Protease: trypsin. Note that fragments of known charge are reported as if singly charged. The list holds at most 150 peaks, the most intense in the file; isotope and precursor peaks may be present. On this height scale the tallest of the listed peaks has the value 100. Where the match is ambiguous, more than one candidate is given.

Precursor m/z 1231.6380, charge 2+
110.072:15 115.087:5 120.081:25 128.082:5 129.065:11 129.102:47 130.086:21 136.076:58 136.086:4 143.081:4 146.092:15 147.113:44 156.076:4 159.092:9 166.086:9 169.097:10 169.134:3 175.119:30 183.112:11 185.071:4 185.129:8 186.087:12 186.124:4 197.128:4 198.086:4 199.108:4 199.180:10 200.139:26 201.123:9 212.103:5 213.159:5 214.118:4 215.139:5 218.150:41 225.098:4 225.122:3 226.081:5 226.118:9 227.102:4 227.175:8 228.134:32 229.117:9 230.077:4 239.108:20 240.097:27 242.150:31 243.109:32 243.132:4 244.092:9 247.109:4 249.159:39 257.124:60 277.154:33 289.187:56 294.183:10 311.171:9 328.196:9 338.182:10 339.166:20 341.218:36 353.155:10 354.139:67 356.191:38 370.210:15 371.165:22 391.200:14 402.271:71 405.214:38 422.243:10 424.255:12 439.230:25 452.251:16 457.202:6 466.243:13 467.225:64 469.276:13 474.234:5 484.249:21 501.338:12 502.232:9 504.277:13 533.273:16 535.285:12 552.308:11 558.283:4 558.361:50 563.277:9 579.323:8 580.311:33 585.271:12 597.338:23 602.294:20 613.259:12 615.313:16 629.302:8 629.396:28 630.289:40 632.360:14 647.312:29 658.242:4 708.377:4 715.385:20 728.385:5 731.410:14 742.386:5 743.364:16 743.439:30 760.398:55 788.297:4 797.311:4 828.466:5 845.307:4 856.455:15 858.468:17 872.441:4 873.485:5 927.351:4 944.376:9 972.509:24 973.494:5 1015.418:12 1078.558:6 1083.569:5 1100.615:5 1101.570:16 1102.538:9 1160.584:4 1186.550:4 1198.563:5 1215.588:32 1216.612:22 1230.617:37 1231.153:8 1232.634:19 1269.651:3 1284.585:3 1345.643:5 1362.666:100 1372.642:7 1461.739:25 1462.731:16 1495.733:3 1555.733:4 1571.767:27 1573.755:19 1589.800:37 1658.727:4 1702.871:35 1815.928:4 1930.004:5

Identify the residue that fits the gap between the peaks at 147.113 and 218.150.
Gap of 71.037 observed, consistent with residue mass 71.037 for alanine (A).

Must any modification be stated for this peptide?
No.

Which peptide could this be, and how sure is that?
{"YLQQNLIQVFNENDNAGVLAAK": 0.99}

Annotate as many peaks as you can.
internal-AA-CO: 115.09
immonium F: 120.08
internal-AG: 129.07
y1-H2O: 129.10
y1-NH3: 130.09
immonium Y: 136.08
internal-AA: 143.08
y1: 147.11
internal-LA: 185.13
internal-NA: 186.09
internal-LI-CO: 199.18
y2-H2O: 200.14
y2-NH3: 201.12
internal-VL: 213.16
y2: 218.15
internal-NE-H2O: 226.08
internal-LI: 227.18
internal-NL: 228.13
internal-ND: 230.08
internal-LQ: 242.15
internal-QN: 243.11
internal-NE: 244.09
a2: 249.16
internal-QQ: 257.12
b2: 277.15
y3: 289.19
internal-NLI: 341.22
internal-QNL: 356.19
internal-LQQ: 370.21
internal-QQN: 371.17
y4: 402.27
b3: 405.21
internal-QNLI: 469.28
internal-LQQN: 484.25
y5: 501.34
b4: 533.27
y6: 558.36
b5-H2O: 629.30
y7: 629.40
b5-NH3: 630.29
b5: 647.31
b6-H2O: 742.39
b6-NH3: 743.36
y8: 743.44
b6: 760.40
b7-NH3: 856.46
y9: 858.47
b7: 873.49
y10: 972.51
b9: 1100.62
y12-NH3: 1198.56
y12: 1215.59
y13-NH3: 1345.64
y13: 1362.67
y14: 1461.74
y14 iso1: 1462.73
y15-H2O: 1571.77
y15: 1589.80
y16: 1702.87
y18: 1930.00

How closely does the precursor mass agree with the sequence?
Error +0.5 ppm vs. calculated m/z 1231.6373.

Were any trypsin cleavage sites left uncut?
Zero missed sites.